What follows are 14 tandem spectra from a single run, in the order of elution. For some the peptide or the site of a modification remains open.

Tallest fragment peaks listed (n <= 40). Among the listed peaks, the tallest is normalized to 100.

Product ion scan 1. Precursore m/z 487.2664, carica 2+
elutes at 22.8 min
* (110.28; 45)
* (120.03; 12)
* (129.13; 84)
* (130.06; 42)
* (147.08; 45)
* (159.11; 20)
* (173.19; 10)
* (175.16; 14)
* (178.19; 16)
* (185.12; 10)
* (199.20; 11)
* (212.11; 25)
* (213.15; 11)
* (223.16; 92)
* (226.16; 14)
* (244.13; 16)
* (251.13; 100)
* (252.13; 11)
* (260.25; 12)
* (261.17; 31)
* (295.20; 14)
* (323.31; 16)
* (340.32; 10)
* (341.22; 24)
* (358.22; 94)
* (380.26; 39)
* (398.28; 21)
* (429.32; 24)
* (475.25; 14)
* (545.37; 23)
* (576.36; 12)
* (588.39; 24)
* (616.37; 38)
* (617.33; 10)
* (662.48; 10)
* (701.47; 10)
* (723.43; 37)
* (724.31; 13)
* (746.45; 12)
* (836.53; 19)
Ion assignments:
m/z 147.08: y1
m/z 261.17: y2
m/z 358.22: y3
m/z 429.32: y4
m/z 576.36: y5
m/z 723.43: y6
m/z 836.53: y7
m/z 251.13: b2
m/z 398.28: b3
m/z 545.37: b4
m/z 616.37: b5
m/z 129.13: y1-H2O
m/z 244.13: y2-NH3
m/z 340.32: y3-H2O
m/z 341.22: y3-NH3
m/z 380.26: b3-H2O
m/z 223.16: a2
m/z 588.39: a5
m/z 120.03: imm(F)
m/z 617.33: b5 M+1
m/z 724.31: y6 M+1
Assignment: HLFFAPNK - confident, 99%
Stretches of unproven order: none

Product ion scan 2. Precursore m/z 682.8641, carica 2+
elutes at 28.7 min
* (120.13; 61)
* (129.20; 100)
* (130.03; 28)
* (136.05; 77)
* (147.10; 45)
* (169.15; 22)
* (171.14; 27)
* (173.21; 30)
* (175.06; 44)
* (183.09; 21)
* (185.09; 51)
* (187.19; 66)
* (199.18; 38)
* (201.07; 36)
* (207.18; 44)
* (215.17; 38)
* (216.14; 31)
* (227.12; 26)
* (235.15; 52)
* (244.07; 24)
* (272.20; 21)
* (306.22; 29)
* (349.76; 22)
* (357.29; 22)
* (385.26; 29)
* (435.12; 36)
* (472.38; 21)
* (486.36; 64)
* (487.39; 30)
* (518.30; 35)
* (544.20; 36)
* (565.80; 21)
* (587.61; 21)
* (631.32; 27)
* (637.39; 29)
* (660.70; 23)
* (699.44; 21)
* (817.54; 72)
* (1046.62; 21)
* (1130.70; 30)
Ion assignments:
m/z 147.10: y1
m/z 518.30: y4
m/z 631.32: y5
m/z 817.54: y6
m/z 1130.70: y9
m/z 565.80: y9++
m/z 235.15: b2
m/z 306.22: b3
m/z 435.12: b4
m/z 129.20: y1-H2O
m/z 385.26: y3-H2O
m/z 207.18: a2
m/z 136.05: imm(Y)
Assignment: AYAEIWLDQKK - confident, 99%
Stretches of unproven order: A1-Y2, D8-K10

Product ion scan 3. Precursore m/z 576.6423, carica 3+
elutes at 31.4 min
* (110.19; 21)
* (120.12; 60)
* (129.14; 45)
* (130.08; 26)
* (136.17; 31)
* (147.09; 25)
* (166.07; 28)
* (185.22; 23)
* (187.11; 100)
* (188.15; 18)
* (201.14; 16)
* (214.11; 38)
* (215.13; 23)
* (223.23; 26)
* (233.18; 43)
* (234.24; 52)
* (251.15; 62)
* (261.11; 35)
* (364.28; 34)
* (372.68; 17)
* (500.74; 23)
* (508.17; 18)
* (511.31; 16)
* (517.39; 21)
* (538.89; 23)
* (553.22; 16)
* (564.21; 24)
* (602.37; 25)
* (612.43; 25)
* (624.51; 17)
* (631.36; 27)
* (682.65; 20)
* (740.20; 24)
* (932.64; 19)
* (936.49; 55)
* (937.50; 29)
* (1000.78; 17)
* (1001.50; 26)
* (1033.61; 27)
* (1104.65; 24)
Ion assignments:
m/z 147.09: y1
m/z 234.24: y2
m/z 631.36: y5
m/z 372.68: y6++
m/z 932.64: y8
m/z 1033.61: y9
m/z 517.39: y9++
m/z 1104.65: y10
m/z 553.22: y10++
m/z 251.15: b2
m/z 364.28: b3
m/z 511.31: b4
m/z 624.51: b5
m/z 129.14: y1-H2O
m/z 233.18: b2-H2O
m/z 223.23: a2
m/z 110.19: imm(H)
m/z 120.12: imm(F)
Assignment: IHIFLATSTLHMESK - confident, 99%
Stretches of unproven order: I1-H2, S8-T9, H11-E13

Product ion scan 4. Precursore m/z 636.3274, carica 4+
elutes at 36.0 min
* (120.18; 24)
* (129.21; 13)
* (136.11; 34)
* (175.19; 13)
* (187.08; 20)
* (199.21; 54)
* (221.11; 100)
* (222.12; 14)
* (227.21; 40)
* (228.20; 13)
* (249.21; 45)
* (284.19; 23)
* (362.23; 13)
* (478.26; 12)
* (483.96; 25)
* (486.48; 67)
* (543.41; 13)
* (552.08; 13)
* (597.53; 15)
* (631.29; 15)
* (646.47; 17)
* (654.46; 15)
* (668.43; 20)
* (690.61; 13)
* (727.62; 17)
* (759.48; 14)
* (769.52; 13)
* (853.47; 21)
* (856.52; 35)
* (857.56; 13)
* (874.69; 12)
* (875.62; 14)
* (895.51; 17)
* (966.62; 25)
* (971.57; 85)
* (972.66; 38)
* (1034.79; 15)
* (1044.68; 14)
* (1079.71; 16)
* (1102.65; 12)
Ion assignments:
m/z 175.19: y1
m/z 654.46: y5
m/z 874.69: y7
m/z 971.57: y8
m/z 486.48: y8++
m/z 1102.65: y9
m/z 552.08: y9++
m/z 1034.79: y18++
m/z 249.21: b2
m/z 362.23: b3
m/z 856.52: y7-H2O
m/z 221.11: a2
m/z 120.18: imm(F)
m/z 136.11: imm(Y)
m/z 857.56: y7-H2O M+1
m/z 972.66: y8 M+1
Assignment: TFILSAESNHNIIMPGYTHLQR - fairly confident, 90%
Stretches of unproven order: T1-F2, S5-I13, G16-Y17, T18-Q21

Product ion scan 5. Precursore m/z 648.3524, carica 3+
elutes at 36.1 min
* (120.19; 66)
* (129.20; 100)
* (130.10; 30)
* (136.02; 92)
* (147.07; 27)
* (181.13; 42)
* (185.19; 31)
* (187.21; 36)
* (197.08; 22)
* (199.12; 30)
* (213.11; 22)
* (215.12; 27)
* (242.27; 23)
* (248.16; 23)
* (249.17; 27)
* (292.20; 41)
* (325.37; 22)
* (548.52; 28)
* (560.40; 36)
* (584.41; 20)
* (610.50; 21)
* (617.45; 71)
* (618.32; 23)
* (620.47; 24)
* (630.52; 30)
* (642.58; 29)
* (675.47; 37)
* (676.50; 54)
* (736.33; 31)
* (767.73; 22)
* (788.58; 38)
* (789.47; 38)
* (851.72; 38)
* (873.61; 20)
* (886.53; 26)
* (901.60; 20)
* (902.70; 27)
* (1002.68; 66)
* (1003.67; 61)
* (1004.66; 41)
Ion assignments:
m/z 147.07: y1
m/z 248.16: y2
m/z 620.47: y5
m/z 886.53: y7
m/z 851.72: y15++
m/z 630.52: b6
m/z 873.61: b8
m/z 129.20: y1-H2O
m/z 242.27: b2 or b5++
m/z 642.58: p-H2O+++
m/z 120.19: imm(F)
Assignment: KLGLAFNEAIEHSWVTK - fairly confident, 90%
Stretches of unproven order: K1-L2, G3-F6, N7-E8, A9-I10, E11-H12, S13-V15

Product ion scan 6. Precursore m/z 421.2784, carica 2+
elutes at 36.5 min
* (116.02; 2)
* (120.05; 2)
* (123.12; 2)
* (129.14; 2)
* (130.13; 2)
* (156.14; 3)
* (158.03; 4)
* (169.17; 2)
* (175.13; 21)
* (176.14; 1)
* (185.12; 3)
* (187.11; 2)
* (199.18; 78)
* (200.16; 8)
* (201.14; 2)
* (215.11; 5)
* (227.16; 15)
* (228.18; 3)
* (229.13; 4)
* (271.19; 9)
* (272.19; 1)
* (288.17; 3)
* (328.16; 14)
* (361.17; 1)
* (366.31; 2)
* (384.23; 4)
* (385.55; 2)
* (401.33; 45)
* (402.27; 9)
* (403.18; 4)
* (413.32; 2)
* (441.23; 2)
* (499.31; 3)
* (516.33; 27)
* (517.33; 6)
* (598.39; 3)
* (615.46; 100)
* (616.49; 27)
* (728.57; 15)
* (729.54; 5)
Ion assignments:
m/z 175.13: y1
m/z 288.17: y2
m/z 401.33: y3
m/z 516.33: y4
m/z 615.46: y5
m/z 728.57: y6
m/z 227.16: b2
m/z 441.23: b4
m/z 158.03: y1-NH3
m/z 271.19: y2-NH3
m/z 384.23: y3-NH3
m/z 499.31: y4-NH3
m/z 598.39: y5-NH3
m/z 199.18: a2
m/z 402.27: y3 M+1
m/z 517.33: y4 M+1
m/z 616.49: y5 M+1
m/z 729.54: y6 M+1
Assignment: LIVDLIR - confident, 99%
Stretches of unproven order: none

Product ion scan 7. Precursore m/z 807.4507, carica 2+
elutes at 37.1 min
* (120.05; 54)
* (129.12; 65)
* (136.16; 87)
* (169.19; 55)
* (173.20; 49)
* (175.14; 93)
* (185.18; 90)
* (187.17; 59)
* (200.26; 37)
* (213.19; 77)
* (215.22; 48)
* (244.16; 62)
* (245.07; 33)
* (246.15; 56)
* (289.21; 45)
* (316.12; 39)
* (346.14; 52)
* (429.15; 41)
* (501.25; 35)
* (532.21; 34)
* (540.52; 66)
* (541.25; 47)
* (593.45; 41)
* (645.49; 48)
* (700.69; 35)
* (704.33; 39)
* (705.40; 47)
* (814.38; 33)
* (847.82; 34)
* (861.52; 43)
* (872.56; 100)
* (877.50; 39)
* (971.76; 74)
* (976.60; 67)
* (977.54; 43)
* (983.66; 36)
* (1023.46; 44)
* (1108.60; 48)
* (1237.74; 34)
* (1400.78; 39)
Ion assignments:
m/z 244.16: y2
m/z 532.21: y4
m/z 645.49: y5
m/z 872.56: y7
m/z 971.76: y8
m/z 700.69: y12++
m/z 215.22: b2
m/z 129.12: y1-H2O
m/z 187.17: a2
m/z 316.12: a3
Assignment: LTEDALVNILC[Carbamidomethyl]KPK - fairly confident, 90%
Stretches of unproven order: L1-T2, E3-L6, N8-I9, C11-K12, P13-K14

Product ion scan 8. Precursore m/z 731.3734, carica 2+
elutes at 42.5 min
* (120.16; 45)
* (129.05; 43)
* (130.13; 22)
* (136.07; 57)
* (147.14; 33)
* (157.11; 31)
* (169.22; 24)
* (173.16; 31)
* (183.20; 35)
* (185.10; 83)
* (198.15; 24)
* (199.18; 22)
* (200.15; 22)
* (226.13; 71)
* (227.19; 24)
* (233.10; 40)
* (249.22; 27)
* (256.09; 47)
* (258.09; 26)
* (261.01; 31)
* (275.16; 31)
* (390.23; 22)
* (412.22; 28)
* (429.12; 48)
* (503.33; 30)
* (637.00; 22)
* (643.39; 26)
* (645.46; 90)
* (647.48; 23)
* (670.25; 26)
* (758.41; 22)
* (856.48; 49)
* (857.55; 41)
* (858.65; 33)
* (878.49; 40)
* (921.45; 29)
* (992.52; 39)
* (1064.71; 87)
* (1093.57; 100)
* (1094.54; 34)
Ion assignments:
m/z 147.14: y1
m/z 275.16: y2
m/z 390.23: y3
m/z 503.33: y4
m/z 878.49: y7
m/z 1064.71: y8
m/z 645.46: y10++
m/z 173.16: b2
m/z 129.05: y1-H2O
m/z 258.09: y2-NH3
m/z 120.16: imm(F)
Assignment: ATPQWFIDIDQK - confident, 99%
Stretches of unproven order: A1-T2, P3-Q4, F6-D8

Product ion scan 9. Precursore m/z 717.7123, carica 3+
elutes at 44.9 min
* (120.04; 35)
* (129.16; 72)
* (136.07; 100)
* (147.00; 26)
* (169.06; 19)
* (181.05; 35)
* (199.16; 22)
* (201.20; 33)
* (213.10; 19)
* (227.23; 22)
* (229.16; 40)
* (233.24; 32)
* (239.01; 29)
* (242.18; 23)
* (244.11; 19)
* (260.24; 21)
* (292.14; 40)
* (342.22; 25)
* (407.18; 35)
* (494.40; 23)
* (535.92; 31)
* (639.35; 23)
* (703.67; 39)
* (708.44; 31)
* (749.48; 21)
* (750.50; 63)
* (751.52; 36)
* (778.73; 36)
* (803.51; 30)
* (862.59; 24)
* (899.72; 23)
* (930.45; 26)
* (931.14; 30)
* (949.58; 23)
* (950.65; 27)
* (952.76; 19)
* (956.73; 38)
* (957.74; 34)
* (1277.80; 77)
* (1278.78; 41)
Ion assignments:
m/z 1277.80: y12
m/z 639.35: y12++
m/z 703.67: y13++
m/z 930.45: y17++
m/z 292.14: b2
m/z 407.18: b3
m/z 120.04: imm(F)
m/z 136.07: imm(Y)
m/z 1278.78: y12 M+1
Assignment: YQDIIIKPLDAM[Oxidation]GGANIFR - fairly confident, 90%
Stretches of unproven order: Y1-Q2, P8-R19

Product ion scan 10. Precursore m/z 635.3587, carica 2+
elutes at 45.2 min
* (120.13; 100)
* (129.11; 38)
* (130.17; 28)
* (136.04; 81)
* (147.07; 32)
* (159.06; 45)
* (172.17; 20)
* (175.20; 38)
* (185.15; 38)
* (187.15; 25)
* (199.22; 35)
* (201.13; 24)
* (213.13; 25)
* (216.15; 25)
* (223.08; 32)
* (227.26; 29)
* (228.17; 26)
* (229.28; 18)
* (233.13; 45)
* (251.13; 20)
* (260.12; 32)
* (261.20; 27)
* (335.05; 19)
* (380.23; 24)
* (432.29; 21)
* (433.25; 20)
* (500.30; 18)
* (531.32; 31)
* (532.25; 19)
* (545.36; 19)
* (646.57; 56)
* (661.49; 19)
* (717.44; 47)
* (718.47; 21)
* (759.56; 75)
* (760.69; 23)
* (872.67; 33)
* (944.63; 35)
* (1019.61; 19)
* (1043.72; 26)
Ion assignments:
m/z 147.07: y1
m/z 260.12: y2
m/z 545.36: y5
m/z 646.57: y6
m/z 759.56: y7
m/z 872.67: y8
m/z 1019.61: y9
m/z 251.13: b2
m/z 129.11: y1-H2O
m/z 233.13: b2-H2O
m/z 380.23: b3-H2O
m/z 223.08: a2
m/z 120.13: imm(F)
m/z 760.69: y7 M+1
Assignment: YSFLLTDAVLK - confident, 99%
Stretches of unproven order: Y1-S2, D7-V9

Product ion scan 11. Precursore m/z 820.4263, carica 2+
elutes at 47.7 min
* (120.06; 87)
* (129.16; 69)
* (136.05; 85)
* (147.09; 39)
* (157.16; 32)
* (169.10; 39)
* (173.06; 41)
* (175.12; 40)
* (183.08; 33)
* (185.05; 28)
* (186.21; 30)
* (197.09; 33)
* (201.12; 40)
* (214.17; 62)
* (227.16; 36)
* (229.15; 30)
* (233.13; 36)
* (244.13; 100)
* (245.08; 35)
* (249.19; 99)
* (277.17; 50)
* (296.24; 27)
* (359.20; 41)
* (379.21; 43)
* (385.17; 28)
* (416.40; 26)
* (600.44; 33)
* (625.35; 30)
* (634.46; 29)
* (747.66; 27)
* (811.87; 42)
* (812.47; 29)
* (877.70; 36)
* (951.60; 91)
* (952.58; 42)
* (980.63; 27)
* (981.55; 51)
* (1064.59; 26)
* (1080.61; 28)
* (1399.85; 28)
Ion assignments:
m/z 147.09: y1
m/z 244.13: y2
m/z 359.20: y3
m/z 634.46: y5
m/z 951.60: y8
m/z 1064.59: y9
m/z 277.17: b2
m/z 129.16: y1-H2O
m/z 227.16: y2-NH3
m/z 249.19: a2
m/z 120.06: imm(F)
m/z 952.58: y8 M+1
Assignment: YLANNLGFLFQDPK - confident, 99%
Stretches of unproven order: Y1-L2, A3-N5, G7-L9, F10-Q11

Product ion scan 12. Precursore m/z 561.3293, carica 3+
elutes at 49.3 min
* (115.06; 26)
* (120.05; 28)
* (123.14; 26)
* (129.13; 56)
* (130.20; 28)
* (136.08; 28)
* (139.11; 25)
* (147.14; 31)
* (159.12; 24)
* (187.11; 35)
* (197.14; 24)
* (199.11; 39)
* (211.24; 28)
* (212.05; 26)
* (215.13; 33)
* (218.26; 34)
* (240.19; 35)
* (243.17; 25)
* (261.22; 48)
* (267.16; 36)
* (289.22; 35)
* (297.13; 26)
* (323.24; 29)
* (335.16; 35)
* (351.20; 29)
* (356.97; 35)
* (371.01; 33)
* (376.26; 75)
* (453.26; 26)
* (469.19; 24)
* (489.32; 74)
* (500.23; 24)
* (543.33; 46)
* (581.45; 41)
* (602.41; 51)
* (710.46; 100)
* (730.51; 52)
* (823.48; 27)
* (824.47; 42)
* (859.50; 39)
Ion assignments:
m/z 147.14: y1
m/z 218.26: y2
m/z 289.22: y3
m/z 376.26: y4
m/z 489.32: y5
m/z 602.41: y6
m/z 730.51: y7
m/z 859.50: y8
m/z 581.45: b5
m/z 710.46: b6
m/z 823.48: b7
m/z 129.13: y1-H2O
m/z 240.19: b2-H2O
Assignment: KEPLLEIEQILSAAK - confident, 99%
Stretches of unproven order: K1-L5

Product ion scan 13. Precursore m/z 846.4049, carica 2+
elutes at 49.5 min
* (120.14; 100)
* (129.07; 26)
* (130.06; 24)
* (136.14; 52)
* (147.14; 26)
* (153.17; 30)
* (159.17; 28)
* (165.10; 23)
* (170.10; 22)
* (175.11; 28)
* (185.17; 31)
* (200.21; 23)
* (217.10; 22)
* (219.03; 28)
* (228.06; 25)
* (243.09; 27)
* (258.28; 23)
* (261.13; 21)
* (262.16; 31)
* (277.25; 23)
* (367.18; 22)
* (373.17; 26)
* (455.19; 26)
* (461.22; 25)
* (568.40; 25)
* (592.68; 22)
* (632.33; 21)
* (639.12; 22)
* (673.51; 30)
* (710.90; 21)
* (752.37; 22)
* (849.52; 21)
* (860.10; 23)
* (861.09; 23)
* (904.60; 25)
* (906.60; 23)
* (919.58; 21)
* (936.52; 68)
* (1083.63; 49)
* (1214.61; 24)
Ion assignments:
m/z 147.14: y1
m/z 373.17: y3
m/z 849.52: y7
m/z 936.52: y8
m/z 1083.63: y9
m/z 1214.61: y10
m/z 217.10: b2
m/z 129.07: y1-H2O
m/z 243.09: y2-NH3
m/z 919.58: y8-NH3
m/z 461.22: b4-NH3
m/z 120.14: imm(F)
Assignment: ESFNMFSSM[Oxidation]LELLK - confident, 99%
Stretches of unproven order: E1-S2, F3-N4, S8-E11

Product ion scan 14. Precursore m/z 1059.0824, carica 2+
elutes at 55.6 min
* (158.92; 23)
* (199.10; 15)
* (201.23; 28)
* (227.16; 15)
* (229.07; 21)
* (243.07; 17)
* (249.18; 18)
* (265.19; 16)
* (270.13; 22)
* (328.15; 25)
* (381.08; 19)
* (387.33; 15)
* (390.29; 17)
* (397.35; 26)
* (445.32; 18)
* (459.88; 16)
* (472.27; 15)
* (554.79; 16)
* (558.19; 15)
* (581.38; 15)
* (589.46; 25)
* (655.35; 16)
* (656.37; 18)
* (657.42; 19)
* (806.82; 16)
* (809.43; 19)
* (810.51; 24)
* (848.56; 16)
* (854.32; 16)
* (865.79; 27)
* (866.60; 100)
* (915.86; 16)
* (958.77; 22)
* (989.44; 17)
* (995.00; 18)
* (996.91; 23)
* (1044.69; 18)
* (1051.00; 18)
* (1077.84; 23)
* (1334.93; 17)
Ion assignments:
m/z 809.43: y7
m/z 158.92: b2
m/z 387.33: b4
m/z 656.37: b6
m/z 229.07: y2-NH3
m/z 472.27: a5
Assignment: SALDLREPLSLITESVFAR - tentative, 60%

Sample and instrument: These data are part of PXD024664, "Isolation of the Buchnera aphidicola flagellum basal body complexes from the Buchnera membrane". Sample species: Buchnera aphidicola str. APS (Acyrthosiphon pisum). Buchnera cells isolated from pea aphids, lysed (lysozyme, EDTA, Triton, DNase), pH 10, 5000g spins, 30,000g pellet in TET buffer; SDS-PAGE bands excised; C18 nanoLC-MS/MS on Orbitrap Fusion, HCD; SEQUEST/Proteome Discoverer. Conditions of this sample: strain: APS (symbiont of Acyrthosiphon pisum); material: Buchnera cells isolated from pea aphids; host: Acyrthosiphon pisum line LSR1, 4th instar. The proteins had been digested by trypsin. The data come from Orbitrap Fusion. MS2 resolution: low (0.5 m/z tolerance).